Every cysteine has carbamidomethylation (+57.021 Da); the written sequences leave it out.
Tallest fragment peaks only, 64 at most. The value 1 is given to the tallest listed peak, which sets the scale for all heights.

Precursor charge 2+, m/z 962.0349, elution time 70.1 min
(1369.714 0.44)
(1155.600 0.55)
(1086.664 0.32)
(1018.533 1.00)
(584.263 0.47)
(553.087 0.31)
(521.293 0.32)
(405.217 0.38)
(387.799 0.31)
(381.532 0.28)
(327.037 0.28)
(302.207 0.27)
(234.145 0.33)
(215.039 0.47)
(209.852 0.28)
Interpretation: ALGQAITLHPESAISK[+72.0211]SK
Certainty: 40%
Close rivals: something else 60%
Peak assignments: 234.145 y2 | 521.293 y4 | 1018.533 y9 | 1155.600 y10 | 1369.714 y12

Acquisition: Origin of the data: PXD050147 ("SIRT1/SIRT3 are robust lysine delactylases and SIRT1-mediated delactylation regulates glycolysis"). This sample is of Homo sapiens origin. Sample details: strain: HepG2; material: cells; health: hepatoblastoma; genotype: wild type; extract: lysine lactylation peptide enrichment (pan anti-Kla). Digestion enzyme: trypsin. Precursors were fragmented using HCD; instrument: Q Exactive HF.